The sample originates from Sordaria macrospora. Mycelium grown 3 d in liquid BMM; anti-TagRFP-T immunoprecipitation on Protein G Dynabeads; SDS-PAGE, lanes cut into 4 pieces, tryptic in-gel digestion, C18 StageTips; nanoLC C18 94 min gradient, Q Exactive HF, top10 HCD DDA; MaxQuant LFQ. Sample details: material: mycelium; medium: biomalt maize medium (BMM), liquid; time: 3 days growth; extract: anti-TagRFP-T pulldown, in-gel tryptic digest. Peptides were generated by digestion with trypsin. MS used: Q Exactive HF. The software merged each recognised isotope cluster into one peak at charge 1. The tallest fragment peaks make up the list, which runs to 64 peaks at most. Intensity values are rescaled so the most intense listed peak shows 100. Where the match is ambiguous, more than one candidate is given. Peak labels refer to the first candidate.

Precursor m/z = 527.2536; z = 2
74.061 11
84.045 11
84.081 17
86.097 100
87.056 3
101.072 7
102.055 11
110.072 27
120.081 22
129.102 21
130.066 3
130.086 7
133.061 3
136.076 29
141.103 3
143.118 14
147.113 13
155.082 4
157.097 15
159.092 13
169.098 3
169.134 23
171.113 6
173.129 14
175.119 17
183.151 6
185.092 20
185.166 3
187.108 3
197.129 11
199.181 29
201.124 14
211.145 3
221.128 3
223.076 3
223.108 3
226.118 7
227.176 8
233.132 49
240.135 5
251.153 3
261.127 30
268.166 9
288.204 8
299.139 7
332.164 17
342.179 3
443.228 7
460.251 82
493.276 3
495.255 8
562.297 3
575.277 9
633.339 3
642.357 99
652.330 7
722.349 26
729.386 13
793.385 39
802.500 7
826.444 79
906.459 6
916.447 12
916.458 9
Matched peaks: 175.119 y1, 460.251 y4, 575.277 y5, 722.349 y6, 793.385 y7, 906.459 y8, 261.127 b2, 332.164 b3, 443.228 y4-NH3, 197.129 b2-CH4SO, 268.166 b3-CH4SO, 233.132 a2, 495.255 prec-CH4SO^2+, 74.061 Imm-T, 86.097 Imm-L/I, 120.081 Imm-F
Possible identities: {"M[+15.9949]LAFDPTSR": "near certain"}
Backbone bonds with an ion: 6 of 8; Protein: Mitogen-activated protein kinase (mak1, A0A8S8ZXR9); Position in protein: 294-302; Protein's organism: Sordaria macrospora; Stretches of unproven order: P6-S8